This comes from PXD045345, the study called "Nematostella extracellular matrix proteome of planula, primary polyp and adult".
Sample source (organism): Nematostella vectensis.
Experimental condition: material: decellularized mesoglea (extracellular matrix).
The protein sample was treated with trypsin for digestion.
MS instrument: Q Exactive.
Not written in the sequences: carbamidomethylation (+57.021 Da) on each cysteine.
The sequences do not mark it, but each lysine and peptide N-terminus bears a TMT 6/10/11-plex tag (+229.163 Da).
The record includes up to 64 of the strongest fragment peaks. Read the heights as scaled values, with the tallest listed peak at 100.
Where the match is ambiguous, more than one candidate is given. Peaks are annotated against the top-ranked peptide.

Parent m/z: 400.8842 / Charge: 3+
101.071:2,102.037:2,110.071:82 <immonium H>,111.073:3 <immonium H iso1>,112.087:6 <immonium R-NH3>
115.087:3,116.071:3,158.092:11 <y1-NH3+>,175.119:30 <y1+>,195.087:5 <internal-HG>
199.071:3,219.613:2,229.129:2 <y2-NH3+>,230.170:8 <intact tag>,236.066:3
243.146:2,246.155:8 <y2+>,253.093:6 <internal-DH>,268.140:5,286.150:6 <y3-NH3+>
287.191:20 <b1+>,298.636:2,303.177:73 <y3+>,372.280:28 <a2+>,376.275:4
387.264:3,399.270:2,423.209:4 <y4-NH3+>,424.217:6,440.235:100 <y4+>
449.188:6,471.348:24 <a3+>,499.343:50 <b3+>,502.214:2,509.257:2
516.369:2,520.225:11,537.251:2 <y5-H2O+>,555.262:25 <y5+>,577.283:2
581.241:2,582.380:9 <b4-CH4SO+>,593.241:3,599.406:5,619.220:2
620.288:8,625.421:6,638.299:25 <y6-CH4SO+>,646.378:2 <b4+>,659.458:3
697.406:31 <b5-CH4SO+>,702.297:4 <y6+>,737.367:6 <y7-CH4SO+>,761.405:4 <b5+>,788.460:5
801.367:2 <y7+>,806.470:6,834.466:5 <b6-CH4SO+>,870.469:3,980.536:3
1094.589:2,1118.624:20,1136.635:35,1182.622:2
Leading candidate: GLVM(ox)DHGAR
ID confidence: very high, 99%
Molecular formula: C47[13C]4H86N15[15N]O15S
Calculated monoisotopic mass: 1199.6284 Da
Precursor error: +2.0 ppm
Intensity explained: 77%
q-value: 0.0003
Protein's organism: Nematostella vectensis
Measured neutral mass: 1199.631 Da
Order taken from the database: none